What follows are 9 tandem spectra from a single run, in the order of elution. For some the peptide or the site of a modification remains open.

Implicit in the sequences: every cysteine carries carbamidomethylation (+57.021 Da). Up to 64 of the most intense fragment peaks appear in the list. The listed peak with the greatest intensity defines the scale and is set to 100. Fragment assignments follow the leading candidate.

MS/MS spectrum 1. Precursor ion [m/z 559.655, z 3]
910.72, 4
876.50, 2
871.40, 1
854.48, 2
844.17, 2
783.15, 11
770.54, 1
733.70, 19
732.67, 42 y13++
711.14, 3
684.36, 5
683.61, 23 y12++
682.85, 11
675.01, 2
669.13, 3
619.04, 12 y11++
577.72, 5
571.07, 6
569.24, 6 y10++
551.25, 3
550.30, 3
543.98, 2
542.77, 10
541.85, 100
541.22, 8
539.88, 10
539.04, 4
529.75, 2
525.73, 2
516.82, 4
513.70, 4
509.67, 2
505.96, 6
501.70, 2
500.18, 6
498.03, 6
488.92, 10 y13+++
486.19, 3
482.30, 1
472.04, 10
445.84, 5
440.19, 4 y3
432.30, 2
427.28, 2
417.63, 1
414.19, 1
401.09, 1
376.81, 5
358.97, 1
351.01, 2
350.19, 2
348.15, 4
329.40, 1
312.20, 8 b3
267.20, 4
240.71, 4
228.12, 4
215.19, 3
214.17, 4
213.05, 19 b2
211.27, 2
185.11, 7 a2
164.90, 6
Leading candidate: IVVQ(deam)VEAANSKPHKR (0.85); alternatively IVVQVEAAN(deam)SKPHKR (0.05)
These differ only in where the modification sits.
Explained intensity: 29% | Source protein: Ribosome maturation factor RimP (rimP, U1GB16) | Measured neutral mass: 1675.943 Da | Order not fixed by the main ion series: I1-V2, E6-P12, H13-R15

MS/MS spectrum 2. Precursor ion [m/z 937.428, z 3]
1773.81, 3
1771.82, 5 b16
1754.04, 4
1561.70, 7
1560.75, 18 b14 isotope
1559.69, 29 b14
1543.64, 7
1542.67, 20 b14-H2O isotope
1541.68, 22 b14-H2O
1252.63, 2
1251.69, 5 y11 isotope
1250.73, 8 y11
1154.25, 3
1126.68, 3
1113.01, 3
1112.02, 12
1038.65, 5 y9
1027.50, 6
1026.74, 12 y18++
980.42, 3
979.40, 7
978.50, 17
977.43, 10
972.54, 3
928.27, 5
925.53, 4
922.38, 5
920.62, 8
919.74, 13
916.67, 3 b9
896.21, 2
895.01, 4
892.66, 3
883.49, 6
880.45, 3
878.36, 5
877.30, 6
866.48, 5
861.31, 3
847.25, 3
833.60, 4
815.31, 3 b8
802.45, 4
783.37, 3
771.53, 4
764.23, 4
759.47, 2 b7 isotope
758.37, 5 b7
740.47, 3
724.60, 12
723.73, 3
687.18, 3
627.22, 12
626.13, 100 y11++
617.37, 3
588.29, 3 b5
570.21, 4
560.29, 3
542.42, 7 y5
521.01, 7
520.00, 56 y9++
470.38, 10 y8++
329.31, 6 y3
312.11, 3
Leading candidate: EYTGHGIGTEMHMDPDVPNWGRPGR picked at isotope +1 (0.75); alternatively EYTGHGIGTEMHMDPDVPN(deam)WGRPGR (0.15)
Deamidation and a 13C precursor both add about 1 Da.
Measured neutral mass: 2809.262 Da (M+1 peak)

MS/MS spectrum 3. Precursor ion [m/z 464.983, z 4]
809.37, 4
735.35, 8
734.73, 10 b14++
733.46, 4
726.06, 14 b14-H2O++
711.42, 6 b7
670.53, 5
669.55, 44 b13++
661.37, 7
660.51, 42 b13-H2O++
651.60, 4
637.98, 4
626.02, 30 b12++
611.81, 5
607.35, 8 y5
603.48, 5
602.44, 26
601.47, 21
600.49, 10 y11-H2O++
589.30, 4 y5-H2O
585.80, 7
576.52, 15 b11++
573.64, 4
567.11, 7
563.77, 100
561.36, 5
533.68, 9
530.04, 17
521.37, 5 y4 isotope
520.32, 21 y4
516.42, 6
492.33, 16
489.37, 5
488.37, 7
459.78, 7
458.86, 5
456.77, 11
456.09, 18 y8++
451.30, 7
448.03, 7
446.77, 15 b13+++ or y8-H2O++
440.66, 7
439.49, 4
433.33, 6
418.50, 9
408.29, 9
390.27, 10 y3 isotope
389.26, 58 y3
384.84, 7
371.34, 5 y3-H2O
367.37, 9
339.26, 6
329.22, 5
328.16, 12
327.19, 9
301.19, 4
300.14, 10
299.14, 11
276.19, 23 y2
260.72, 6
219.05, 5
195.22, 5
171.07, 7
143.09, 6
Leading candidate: TGQHTN(deam)AVHGFVSMLTR (0.55); alternatively TGQ(deam)HTNAVHGFVSMLTR (0.30)
These differ only in where the modification sits.
Source protein: DNA polymerase I (polA, U1FAR7) | Measured neutral mass: 1855.903 Da

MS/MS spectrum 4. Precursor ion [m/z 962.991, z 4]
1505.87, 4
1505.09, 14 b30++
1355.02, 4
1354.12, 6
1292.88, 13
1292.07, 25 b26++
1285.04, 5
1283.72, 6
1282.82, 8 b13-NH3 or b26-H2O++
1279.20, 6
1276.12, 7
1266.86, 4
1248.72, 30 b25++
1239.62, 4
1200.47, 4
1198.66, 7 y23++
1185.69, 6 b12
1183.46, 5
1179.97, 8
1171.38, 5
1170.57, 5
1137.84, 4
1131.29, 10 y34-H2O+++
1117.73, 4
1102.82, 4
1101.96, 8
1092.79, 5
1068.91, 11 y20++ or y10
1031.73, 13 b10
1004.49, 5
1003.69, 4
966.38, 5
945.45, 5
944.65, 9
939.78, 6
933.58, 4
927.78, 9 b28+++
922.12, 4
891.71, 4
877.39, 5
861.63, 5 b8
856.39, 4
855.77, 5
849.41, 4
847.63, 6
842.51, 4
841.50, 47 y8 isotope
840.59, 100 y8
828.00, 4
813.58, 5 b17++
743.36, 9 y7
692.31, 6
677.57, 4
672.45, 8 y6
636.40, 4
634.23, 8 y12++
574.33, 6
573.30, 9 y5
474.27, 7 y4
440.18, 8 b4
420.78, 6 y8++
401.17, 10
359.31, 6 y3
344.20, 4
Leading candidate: DPQVGQVHVAPGNPGTASFAVN(deam)HDVSPTDLPAVVDLAR (0.35); alternatively DPQVGQVHVAPGN(deam)PGTASFAVNHDVSPTDLPAVVDLAR (0.30); alternatively DPQVGQVHVAPGNPGTASFAVNHDVSPTDLPAVVDLAR picked at isotope +1 (0.10)
Measured neutral mass: 3847.935 Da

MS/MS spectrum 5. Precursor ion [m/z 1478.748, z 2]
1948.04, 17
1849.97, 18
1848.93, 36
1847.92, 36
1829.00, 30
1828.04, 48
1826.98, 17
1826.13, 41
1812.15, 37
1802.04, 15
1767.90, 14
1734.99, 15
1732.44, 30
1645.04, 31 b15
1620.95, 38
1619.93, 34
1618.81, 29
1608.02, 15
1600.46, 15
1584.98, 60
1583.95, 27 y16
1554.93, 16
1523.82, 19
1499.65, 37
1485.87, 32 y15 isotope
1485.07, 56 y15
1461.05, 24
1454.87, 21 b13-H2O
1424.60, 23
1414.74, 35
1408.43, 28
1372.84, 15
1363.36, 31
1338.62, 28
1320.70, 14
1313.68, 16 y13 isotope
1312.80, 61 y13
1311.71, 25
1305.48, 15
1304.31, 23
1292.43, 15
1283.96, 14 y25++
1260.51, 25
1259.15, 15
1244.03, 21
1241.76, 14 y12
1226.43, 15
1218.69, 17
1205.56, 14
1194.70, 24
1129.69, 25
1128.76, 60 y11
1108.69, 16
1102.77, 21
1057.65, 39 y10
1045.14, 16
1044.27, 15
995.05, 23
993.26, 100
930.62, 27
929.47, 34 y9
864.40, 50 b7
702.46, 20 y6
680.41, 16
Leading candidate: YVQNPN(deam)M(ox)PANQVVATALAQGAVADEVLR (0.25); alternatively YVQN(deam)PNM(ox)PANQVVATALAQGAVADEVLR (0.20); alternatively YVQ(deam)NPNM(ox)PANQVVATALAQGAVADEVLR (0.10); alternatively YVQNPNM(ox)PANQ(deam)VVATALAQGAVADEVLR (0.10)
These differ only in where the modification sits.
Measured neutral mass: 2955.481 Da

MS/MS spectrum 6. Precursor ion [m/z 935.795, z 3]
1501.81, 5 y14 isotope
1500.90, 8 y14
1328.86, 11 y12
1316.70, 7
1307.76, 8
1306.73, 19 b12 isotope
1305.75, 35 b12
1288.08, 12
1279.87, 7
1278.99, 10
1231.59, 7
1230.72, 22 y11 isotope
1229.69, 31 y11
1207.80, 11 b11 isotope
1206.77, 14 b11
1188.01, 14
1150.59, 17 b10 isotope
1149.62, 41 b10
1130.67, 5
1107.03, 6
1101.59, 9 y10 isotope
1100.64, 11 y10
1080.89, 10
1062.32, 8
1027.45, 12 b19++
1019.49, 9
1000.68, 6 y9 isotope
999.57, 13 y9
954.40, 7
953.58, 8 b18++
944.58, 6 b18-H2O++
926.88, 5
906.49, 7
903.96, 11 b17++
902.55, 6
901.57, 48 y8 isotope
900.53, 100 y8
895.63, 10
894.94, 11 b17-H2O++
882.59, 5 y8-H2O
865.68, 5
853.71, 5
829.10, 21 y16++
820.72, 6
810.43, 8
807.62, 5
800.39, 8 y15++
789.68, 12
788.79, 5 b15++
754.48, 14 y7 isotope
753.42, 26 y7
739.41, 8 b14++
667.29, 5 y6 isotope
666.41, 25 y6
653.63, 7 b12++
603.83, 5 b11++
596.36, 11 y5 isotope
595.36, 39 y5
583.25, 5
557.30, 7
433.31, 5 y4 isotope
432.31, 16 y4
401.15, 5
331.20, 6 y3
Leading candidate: NDLAQELHEVGVN(deam)GVETVFSAYTVGR (0.65); alternatively N(deam)DLAQELHEVGVNGVETVFSAYTVGR (0.25)
These differ only in where the modification sits.
Measured neutral mass: 2804.363 Da

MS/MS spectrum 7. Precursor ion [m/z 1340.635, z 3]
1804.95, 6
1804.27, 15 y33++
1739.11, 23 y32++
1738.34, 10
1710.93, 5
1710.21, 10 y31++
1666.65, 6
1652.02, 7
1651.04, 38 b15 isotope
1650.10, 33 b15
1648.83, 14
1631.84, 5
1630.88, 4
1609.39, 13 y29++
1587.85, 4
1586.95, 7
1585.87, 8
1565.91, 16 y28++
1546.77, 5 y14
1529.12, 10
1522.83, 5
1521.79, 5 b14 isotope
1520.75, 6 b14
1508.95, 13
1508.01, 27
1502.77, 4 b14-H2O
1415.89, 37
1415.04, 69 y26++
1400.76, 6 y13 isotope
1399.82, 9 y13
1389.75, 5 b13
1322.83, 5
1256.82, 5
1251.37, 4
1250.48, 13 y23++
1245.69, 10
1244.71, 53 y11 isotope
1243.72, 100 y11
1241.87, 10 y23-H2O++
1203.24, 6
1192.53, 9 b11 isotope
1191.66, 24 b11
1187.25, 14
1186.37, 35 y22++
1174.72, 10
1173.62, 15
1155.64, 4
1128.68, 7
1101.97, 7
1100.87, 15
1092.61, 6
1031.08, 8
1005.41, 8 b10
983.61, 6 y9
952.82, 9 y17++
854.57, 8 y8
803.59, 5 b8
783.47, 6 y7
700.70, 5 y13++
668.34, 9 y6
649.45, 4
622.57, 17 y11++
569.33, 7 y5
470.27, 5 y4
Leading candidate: VSIIMGSDSDWPTMQ(deam)PAAEVLDEFGVPYEADVVSAHR (0.60)
Measured neutral mass: 4018.883 Da

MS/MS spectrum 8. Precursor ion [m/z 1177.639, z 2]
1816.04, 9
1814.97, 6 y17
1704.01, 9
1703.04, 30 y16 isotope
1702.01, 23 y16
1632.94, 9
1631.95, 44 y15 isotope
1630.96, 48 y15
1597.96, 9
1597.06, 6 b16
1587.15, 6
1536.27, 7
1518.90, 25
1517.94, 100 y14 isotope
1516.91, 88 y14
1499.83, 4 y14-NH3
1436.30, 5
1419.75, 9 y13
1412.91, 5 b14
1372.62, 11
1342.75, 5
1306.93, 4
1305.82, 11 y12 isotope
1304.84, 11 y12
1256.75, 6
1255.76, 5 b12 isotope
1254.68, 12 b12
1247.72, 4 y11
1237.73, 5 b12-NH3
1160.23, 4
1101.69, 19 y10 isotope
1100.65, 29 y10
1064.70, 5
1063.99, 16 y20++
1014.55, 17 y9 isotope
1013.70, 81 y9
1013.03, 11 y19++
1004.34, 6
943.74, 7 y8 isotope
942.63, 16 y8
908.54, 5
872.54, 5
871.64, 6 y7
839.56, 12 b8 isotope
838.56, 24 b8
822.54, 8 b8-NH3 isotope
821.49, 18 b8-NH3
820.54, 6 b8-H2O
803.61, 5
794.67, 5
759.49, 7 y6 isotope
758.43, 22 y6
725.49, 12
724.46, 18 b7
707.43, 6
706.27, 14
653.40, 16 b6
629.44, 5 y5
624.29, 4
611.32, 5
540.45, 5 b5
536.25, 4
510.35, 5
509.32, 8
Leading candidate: DITPLLANPN(deam)GFSAAIEELVLR (0.95)
Explained intensity: 79% | Source protein: Adenine phosphoribosyltransferase (apt, U1GMX8) | Measured neutral mass: 2353.263 Da | Order not fixed by the main ion series: D1-I2, P4-L5, E18-R22

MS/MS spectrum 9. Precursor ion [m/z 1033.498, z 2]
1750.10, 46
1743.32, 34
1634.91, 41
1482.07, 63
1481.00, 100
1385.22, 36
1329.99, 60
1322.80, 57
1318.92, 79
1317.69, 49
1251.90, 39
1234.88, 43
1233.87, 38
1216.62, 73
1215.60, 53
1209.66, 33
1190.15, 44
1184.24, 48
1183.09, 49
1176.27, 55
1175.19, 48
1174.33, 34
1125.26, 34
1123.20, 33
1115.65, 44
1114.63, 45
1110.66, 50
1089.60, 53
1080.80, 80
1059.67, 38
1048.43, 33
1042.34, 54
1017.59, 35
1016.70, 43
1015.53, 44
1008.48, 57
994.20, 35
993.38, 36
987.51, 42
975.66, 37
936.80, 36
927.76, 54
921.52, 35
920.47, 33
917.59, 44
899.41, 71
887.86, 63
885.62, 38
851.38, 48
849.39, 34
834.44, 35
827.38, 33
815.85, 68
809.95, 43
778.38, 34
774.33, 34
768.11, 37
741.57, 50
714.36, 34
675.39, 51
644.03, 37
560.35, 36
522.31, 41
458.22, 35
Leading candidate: no confident match
Measured neutral mass: 2064.981 Da

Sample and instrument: The sample is from Cutibacterium granulosum DSM 20700. Digested with trypsin. Instrument used: Orbitrap Fusion Lumos. Fragmentation used: CID. Fragments were measured at unit resolution, so match them within 0.5 m/z.